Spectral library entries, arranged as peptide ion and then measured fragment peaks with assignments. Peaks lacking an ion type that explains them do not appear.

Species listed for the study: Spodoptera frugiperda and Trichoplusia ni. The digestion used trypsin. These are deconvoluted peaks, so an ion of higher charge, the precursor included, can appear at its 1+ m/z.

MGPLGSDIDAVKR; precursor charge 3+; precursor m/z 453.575
127.09 30 int(GP-CO)
155.08 40 int(GP)
175.12 13 y1
189.07 9 b2
268.17 10 int(GPL)
286.12 13 b3
325.19 13 int(GPLG)
390.89 10 y11(3+)
473.32 36 y4
480.76 63 y9(2+)
537.30 17 y10(2+)
588.35 59 y5
701.43 15 y6
816.46 30 y7
960.51 100 y9
1073.60 15 y10
How sure: almost certain, 99%

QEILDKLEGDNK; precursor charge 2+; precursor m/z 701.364
129.10 100 y1-H2O
130.09 24 y1-NH3
147.11 50 y1
230.11 26 a2
240.10 39 b2-H2O
258.11 51 b2
261.15 56 y2
354.17 44 b3-NH3
357.21 31 int(LDK)
675.34 44 y6
692.37 41 precursor-H2O(2+)
918.46 89 y8
1014.52 28 y9-NH3
1031.53 96 y9
1144.61 40 y10
How sure: almost certain, 99%

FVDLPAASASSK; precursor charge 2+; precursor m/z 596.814
120.08 24 immonium F
169.10 1 int(PA)
219.15 41 a2
240.13 3 int(PAA)
247.14 17 b2
321.18 4 y3
327.17 2 int(PAAS)
362.17 54 b3
392.21 4 y4
398.20 2 int(PAASA)
447.26 4 a4
475.26 1 b4
479.25 7 y5
485.23 3 int(PAASAS)
550.28 7 y6
621.32 6 y7
700.36 6 y8-H2O
718.37 100 y8
831.46 11 y9
928.47 2 y10-H2O
929.46 1 y10-NH3
946.48 50 y10
1045.55 4 y11
How sure: almost certain, 99%

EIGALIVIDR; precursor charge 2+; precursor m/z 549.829
129.07 16 int(GA)
157.13 18 int(AL-CO)
175.12 76 y1
185.13 17 int(AL)
185.16 12 int(IV-CO)
213.16 10 int(IV)
215.14 100 a2
225.12 24 b2-H2O
242.15 16 int(IGA)
243.13 12 b2
273.12 11 y2-NH3
282.15 29 b3-H2O
290.15 8 y2
300.16 14 b3
353.18 43 b4-H2O
355.23 11 int(IGAL)
403.23 21 y3
502.30 62 y4
615.38 66 y5
728.47 46 y6
856.53 99 y8
How sure: almost certain, 99%

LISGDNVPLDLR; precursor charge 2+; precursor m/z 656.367
175.12 3 y1
199.18 39 a2
227.18 11 b2
260.09 2 int(SGD)
288.20 30 y2
374.13 2 int(SGDN)
613.37 55 y5
712.44 3 y6
826.48 16 y7
941.51 2 y8
998.52 20 y9
1085.56 100 y10
How sure: almost certain, 99%

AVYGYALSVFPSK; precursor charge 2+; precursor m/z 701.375
120.08 42 immonium F
136.08 98 immonium Y
143.12 53 a2
171.11 100 b2
234.14 15 y2
316.17 55 b3-H2O
331.20 86 y3
334.18 15 b3
478.27 43 y4
664.37 56 y6
738.38 28 b7
848.49 51 y8
1231.64 30 y11
How sure: almost certain, 99%